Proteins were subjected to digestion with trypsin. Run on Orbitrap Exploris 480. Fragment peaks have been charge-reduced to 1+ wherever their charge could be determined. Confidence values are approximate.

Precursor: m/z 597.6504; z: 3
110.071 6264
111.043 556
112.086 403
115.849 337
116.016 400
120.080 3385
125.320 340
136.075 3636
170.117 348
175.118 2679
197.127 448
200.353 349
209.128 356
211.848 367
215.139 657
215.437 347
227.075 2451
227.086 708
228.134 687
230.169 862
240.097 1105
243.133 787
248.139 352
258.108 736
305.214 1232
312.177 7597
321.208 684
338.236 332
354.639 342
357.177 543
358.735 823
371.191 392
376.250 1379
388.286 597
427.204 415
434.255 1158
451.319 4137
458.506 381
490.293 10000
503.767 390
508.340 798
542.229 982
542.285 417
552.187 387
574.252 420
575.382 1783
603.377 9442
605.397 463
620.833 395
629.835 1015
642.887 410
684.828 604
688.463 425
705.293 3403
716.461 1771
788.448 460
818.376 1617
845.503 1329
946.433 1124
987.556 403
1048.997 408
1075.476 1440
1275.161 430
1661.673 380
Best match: [TMTpro]-ANLLEQIYDDHR
Match probability: 99%
PTMs: a TMTpro tag on the N-terminus | Chemical formula: C72[13C]7H124N20[15N]2O25 | Mass error: +0.6 ppm | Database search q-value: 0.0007 | Measured neutral mass: 1789.929 Da
Fragment annotation: 490.293 b2, 603.377 b3, 312.177 y2, 110.071 imm(H), 136.075 imm(Y), 705.293 y5, 175.118 y1, 575.382 a3, 716.461 b4, 818.376 y6, 1075.476 y8, 376.250 b1, 845.503 b5, 305.214 cleaved tag, 946.433 y7, 240.097 EQ-H2O internal, 542.229 y4, 243.133 LE internal, 258.108 EQ internal, 228.134 NL internal, 215.139 LE-CO internal, 688.463 a4, 427.204 y3, 112.086 imm(R-NH3), 371.191 LEQ internal